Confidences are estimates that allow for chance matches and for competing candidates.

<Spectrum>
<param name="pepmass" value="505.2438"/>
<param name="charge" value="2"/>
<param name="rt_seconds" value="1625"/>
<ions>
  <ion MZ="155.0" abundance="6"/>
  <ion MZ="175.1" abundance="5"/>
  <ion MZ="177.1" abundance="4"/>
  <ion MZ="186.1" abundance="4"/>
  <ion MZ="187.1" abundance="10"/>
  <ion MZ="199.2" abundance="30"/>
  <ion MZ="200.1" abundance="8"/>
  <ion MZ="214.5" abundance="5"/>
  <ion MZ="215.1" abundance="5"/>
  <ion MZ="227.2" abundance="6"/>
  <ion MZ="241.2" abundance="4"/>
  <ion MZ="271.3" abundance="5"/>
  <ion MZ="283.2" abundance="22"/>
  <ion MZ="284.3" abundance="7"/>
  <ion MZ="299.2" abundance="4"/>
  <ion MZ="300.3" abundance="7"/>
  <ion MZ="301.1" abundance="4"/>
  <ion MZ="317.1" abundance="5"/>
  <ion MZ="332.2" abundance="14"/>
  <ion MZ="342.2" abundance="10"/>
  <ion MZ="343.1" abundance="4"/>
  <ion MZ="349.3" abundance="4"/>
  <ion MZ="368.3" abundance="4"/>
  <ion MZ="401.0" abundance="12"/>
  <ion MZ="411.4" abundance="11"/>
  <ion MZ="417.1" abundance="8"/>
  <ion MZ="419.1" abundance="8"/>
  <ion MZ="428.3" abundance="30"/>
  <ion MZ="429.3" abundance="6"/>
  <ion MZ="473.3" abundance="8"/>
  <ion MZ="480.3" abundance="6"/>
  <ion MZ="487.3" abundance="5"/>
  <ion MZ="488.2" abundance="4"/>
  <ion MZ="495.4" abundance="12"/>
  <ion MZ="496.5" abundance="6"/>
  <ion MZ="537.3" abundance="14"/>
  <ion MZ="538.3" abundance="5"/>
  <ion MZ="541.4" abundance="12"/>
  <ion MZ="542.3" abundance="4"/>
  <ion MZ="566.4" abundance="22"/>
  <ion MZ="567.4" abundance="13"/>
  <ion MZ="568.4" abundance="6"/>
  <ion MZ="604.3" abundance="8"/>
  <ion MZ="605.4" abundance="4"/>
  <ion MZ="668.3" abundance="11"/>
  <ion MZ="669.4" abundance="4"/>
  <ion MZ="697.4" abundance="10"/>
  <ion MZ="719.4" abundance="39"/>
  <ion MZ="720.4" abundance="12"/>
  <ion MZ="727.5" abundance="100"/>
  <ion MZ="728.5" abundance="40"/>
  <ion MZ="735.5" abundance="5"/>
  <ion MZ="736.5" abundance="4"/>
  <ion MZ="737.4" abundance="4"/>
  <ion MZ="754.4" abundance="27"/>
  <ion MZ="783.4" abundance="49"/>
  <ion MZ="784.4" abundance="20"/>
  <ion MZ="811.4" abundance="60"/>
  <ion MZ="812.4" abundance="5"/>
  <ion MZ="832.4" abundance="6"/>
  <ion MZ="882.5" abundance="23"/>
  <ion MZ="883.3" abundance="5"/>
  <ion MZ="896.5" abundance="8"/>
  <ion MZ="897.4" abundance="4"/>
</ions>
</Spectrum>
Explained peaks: y1 175.1, y4 480.3, y5 537.3, y6 668.3, y7 783.4, y8 896.5, b2 227.2, b3 342.2, b4 473.3, a2 199.2, y5 13C 538.3, y6 13C 669.4, y7 13C 784.4, y8 13C 897.4
Proposed peptides:
- IIDMGGTM(+15.99)R, 90%
Formula: C40H72N12O14S2
Calculated mass: 1008.4732 Da
Share of listed intensity explained: 22%
Precursor neutral mass: 1008.473 Da
Order taken from the database: G6-M8

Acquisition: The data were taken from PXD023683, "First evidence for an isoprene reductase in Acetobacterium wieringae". Sample conditions: organism: enrichment culture (Acetobacterium wieringae and Comamonas sp.); material: cells; medium: H2/bicarbonate minimal medium; treatment: isoprene; time: 10 days. The protease here was trypsin. Instrument: Orbitrap Fusion Lumos (fragmentation by HCD). Fragment m/z values are accurate only to about 0.5.